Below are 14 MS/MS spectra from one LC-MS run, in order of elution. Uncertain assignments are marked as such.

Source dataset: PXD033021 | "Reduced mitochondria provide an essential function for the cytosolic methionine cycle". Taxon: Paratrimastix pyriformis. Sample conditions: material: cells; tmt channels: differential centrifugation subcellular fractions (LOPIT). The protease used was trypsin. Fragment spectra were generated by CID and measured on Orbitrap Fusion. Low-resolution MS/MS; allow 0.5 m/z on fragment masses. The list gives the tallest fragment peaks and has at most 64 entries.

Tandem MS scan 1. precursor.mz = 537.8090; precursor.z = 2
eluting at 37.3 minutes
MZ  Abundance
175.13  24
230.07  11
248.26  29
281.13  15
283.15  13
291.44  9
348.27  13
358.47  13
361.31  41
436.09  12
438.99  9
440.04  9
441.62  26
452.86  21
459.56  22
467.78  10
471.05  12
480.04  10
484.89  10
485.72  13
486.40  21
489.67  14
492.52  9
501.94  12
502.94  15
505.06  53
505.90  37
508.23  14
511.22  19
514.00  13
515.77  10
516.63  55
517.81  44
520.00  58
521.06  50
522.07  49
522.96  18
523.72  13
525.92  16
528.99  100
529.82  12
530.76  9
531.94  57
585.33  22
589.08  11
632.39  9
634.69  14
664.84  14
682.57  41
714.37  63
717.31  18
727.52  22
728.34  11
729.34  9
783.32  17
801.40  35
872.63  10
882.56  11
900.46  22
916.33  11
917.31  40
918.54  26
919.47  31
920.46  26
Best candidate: [+229.1629]-QQVESVR 70%
Precursor neutral mass: 1073.603 Da
Annotated peaks:
528.99  precursor-H2O^2+
714.37  b4
361.31  y3
801.40  b5
175.13  y1
900.46  b6
585.33  b3
486.40  b2
717.31  y6
783.32  b5-H2O
882.56  b6-H2O

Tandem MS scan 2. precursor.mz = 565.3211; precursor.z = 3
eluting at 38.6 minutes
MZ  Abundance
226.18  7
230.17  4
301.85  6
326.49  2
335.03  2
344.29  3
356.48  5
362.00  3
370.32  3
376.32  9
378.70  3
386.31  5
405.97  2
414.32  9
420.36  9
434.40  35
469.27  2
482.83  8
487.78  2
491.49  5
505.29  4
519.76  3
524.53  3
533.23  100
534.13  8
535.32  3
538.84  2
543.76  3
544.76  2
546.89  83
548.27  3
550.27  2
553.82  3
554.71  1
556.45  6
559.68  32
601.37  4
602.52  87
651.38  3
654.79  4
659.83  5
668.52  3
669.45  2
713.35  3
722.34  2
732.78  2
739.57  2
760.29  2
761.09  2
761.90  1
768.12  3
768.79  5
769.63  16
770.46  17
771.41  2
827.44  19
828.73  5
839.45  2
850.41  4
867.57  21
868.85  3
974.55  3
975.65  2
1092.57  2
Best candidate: no reliable match
Precursor neutral mass: 1692.941 Da

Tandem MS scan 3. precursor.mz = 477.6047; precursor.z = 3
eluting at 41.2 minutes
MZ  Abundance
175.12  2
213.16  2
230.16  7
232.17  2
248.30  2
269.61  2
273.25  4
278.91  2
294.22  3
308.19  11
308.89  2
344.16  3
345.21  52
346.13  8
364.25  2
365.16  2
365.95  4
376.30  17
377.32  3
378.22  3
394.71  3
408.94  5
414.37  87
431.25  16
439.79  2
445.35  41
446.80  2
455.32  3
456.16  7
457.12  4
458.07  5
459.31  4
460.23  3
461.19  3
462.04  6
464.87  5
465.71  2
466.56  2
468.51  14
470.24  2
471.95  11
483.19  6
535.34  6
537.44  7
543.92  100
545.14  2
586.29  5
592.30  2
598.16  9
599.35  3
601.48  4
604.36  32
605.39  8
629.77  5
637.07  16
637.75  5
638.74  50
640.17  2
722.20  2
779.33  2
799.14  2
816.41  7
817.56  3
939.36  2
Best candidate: [+229.1629]-DNRPDEVK[+229.1629] 55%
Precursor neutral mass: 1429.792 Da
Annotated peaks:
543.92  y7^2+
414.37  b5^2+
345.21  b1
604.36  y3
376.30  y1
431.25  a2
471.95  precursor-H2O^3+
308.19  b3^2+
598.16  b3-NH3
605.39  y3 13C
816.41  y5
408.94  y5^2+
377.32  y1 13C
599.35  b3-NH3 13C
817.56  y5 13C

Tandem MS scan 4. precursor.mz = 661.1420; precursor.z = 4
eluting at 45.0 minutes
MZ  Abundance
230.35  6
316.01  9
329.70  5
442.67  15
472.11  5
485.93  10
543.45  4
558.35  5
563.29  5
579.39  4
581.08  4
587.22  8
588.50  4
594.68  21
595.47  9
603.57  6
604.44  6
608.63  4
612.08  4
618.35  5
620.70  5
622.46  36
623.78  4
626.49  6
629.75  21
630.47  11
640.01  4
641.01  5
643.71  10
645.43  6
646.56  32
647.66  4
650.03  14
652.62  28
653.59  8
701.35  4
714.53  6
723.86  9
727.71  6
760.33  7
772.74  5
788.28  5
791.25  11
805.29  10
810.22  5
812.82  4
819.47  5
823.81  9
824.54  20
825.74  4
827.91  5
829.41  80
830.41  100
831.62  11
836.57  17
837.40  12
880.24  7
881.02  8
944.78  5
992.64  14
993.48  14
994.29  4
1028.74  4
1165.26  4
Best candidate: [+229.1629]-K[+229.1629]APQSPEEESNK[+229.1629]K[+229.1629]PR 80%
Precursor neutral mass: 2640.539 Da
Annotated peaks:
629.75  y12^3+ or y3
594.68  y6^2+
836.57  y10^2+
442.67  b4^2+
992.64  y13^2+
650.03  y7-H2O^2+
630.47  a2
485.93  b5^2+
723.86  y8^2+
587.22  y11^3+ or b1
880.24  y11^2+
329.70  b2^2+

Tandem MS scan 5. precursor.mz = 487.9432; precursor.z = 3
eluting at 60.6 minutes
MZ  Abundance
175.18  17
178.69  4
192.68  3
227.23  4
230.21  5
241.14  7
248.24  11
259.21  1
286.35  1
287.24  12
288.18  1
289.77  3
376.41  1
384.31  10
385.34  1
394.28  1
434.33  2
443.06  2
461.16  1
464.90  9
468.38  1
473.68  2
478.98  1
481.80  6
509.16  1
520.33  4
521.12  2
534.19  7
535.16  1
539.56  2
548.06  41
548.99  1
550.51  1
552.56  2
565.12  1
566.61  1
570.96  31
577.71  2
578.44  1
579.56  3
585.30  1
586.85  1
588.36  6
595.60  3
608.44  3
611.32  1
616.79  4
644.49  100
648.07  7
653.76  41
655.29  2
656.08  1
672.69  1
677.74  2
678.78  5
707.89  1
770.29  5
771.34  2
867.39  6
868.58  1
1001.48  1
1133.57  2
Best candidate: [+229.1629]-GPPPPPRPFDR 80%
Precursor neutral mass: 1460.808 Da
Annotated peaks:
644.49  b10^2+
175.18  y1
287.24  b1
384.31  b2
464.90  b7^2+
241.14  b3^2+
534.19  y4
588.36  y10^2+
192.68  b2^2+
443.06  y7^2+
385.34  b2 13C
535.16  y4 13C

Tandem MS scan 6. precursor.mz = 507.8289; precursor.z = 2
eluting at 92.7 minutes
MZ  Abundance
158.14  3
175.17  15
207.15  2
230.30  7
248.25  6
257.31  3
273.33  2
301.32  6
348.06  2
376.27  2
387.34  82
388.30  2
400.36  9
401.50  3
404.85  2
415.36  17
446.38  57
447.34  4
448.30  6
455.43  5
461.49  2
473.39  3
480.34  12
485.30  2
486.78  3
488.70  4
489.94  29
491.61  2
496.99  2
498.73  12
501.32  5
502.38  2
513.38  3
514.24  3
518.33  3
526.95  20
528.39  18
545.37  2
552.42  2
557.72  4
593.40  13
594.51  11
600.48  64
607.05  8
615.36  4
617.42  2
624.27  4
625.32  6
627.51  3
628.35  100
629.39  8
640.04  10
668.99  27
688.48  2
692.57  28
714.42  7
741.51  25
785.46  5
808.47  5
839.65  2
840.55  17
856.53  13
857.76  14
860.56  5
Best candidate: [+229.1629]-AVLDIVR 90%
Molecular formula: C43[13C]4H84N11[15N]O12
Mass error: -0.4 ppm
Explained intensity: 40%
Protein match: Uncharacterized protein (PAPYR_4804, A0ABQ8UJ80)
Precursor neutral mass: 1013.643 Da
Annotated peaks:
628.35  b4
387.34  y3
741.51  b5
840.55  b6
175.17  y1
498.73  precursor-H2O^2+
400.36  b2
629.39  b4 13C
714.42  y6
301.32  b1
615.36  y5
513.38  b3
401.50  b2 13C
158.14  y1-NH3
388.30  y3 13C
273.33  a1

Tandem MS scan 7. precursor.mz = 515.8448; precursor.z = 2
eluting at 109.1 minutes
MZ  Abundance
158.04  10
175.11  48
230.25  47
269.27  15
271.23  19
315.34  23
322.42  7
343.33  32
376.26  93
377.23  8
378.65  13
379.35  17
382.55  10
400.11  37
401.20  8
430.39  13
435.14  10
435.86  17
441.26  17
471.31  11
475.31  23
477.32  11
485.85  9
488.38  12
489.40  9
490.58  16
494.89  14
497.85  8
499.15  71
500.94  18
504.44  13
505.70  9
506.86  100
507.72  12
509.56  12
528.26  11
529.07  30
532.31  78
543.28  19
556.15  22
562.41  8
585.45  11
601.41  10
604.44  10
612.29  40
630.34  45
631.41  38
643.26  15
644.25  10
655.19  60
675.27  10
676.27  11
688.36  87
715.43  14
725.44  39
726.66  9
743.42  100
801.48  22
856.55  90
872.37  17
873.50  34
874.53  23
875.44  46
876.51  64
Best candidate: [+229.1629]-ISLSILR 90%
Molecular formula: C44[13C]4H88N11[15N]O12
Mass error: +0.1 ppm
Explained intensity: 36%
Precursor neutral mass: 1029.675 Da
Annotated peaks:
743.42  b5
506.86  precursor-H2O^2+
856.55  b6
688.36  y6
175.11  y1
630.34  b4
725.44  b5-H2O
343.33  b1
543.28  b3
715.43  a5
430.39  b2
488.38  y4
601.41  y5
158.04  y1-NH3
401.20  y3

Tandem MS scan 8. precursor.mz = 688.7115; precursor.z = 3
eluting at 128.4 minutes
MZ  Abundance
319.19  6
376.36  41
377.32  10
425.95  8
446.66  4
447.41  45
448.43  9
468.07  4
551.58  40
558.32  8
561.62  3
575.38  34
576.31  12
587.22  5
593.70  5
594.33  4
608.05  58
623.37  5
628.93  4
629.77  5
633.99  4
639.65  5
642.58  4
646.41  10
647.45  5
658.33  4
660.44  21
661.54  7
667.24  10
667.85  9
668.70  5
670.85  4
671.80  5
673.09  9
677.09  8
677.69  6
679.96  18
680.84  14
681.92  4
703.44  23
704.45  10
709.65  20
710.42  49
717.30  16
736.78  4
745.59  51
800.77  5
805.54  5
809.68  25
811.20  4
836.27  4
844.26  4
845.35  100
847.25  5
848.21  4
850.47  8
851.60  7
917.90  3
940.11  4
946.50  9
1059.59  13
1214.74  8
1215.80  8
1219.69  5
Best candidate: [+229.1629]-GMRSNASVSEAVAQAK[+229.1629] 30%
Precursor neutral mass: 2063.113 Da
Annotated peaks:
845.35  b15^2+
745.59  y5
447.41  y2
376.36  y1
551.58  b9-H2O^2+
575.38  y3
809.68  b14^2+
660.44  b11^2+
576.31  y3 13C
646.41  y4
377.32  y1 13C
448.43  y2 13C
647.45  y4 13C

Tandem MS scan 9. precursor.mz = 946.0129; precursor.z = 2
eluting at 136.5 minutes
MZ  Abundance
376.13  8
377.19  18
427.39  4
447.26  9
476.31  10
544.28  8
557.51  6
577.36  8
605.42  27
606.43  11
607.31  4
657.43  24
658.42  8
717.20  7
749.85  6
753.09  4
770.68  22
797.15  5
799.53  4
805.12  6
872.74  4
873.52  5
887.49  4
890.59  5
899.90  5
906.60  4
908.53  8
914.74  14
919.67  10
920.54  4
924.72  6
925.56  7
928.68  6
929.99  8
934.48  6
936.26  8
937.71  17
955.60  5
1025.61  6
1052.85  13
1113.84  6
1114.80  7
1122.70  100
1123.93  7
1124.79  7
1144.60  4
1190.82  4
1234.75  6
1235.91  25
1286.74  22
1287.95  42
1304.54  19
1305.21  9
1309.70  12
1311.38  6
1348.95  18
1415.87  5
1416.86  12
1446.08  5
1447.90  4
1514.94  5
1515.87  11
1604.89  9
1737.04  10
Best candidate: [+229.1629]-FVEPSFPAEGLAELR 65%
Precursor neutral mass: 1890.011 Da
Annotated peaks:
605.42  b3
1286.74  y12
377.19  b1
606.43  b3 13C
476.31  b2
658.42  y6
577.36  a3
908.53  a6
1514.94  y14
1415.87  y13
955.60  y9

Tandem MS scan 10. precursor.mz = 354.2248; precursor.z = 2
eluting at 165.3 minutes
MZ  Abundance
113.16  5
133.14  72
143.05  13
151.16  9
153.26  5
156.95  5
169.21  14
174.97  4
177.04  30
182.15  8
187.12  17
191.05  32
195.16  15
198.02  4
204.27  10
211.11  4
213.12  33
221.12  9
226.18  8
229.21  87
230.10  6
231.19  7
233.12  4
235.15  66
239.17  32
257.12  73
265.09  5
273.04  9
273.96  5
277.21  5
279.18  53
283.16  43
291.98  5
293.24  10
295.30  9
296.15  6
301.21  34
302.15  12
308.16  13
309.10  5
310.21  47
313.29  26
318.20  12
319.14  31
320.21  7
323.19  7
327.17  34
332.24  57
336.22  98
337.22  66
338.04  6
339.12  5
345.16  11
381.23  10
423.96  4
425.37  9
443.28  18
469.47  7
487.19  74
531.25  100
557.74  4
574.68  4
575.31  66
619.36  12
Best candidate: unassigned
Precursor neutral mass: 706.435 Da

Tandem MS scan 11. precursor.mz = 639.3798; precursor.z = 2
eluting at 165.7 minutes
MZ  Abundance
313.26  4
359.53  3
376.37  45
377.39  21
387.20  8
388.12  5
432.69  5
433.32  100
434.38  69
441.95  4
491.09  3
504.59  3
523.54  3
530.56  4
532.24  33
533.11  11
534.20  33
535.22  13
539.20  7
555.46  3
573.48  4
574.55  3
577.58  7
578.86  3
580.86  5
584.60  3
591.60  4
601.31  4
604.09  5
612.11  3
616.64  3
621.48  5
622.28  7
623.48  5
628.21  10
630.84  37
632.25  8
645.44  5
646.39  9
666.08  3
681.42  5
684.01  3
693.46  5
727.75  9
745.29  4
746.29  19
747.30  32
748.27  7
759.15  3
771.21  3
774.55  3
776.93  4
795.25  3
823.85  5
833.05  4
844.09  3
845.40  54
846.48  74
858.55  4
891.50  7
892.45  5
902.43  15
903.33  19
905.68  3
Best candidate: [+42.0106]-MNVFVIVGK[+229.1629] 50%
Precursor neutral mass: 1276.745 Da
Annotated peaks:
433.32  y2
845.40  b7
376.37  y1
534.20  b4
532.24  y3
746.29  b6
902.43  b8
535.22  b4 13C
533.11  y3 13C
387.20  b3
891.50  y6
645.44  y4
892.45  y6 13C

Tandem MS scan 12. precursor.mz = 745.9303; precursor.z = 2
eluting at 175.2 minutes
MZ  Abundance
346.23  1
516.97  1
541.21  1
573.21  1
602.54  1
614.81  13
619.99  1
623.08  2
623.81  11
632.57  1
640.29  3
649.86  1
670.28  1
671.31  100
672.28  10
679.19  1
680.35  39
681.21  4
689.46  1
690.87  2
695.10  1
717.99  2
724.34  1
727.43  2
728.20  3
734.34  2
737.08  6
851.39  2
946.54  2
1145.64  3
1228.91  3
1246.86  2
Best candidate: unknown
Precursor neutral mass: 1489.846 Da

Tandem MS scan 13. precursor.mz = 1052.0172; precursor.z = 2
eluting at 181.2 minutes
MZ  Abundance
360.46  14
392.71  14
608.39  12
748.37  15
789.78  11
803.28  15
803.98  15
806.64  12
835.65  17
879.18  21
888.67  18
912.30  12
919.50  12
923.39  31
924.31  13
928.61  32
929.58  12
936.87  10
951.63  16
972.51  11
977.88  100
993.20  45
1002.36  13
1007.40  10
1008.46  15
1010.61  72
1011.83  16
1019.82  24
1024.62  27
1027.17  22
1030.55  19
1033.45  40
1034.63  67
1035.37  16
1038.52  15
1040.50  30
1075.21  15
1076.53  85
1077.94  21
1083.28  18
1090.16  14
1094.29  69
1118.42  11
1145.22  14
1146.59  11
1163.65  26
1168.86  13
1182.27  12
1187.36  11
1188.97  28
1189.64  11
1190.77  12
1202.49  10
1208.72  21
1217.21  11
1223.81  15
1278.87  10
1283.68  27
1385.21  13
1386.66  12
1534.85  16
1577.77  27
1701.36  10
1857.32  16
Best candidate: unidentified
Precursor neutral mass: 2102.020 Da

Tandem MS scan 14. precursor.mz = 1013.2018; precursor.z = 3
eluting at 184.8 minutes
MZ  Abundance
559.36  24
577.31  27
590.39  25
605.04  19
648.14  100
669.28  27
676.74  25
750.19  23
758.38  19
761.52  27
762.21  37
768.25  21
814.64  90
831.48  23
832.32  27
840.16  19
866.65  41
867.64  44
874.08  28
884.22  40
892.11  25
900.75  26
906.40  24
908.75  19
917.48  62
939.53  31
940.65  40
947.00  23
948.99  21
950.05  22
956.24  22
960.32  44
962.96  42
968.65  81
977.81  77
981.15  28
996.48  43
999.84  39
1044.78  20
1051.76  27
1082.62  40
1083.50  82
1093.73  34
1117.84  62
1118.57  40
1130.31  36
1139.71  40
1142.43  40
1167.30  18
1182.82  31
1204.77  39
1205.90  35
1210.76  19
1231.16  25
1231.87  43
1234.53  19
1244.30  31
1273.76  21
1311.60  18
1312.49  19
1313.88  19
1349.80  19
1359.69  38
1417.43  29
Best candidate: [+229.1629]-FVASQELLSPVQVVC[+57.0215]NYLLASEEGR 90%
Molecular formula: C132[13C]4H218N33[15N]O42S
Mass error: +1.4 ppm
Explained intensity: 22%
Protein match: E3 ubiquitin-protein ligase (PAPYR_6393, A0ABQ8UML0)
Precursor neutral mass: 3036.584 Da
Annotated peaks:
648.14  y6
814.64  b13^2+
917.48  y16^2+
1082.62  b17^2+
1204.77  b9
1205.90  b9 13C
577.31  y5
761.52  y7
1231.16  b20^2+
559.36  b8^2+ or y5-H2O
1311.60  y11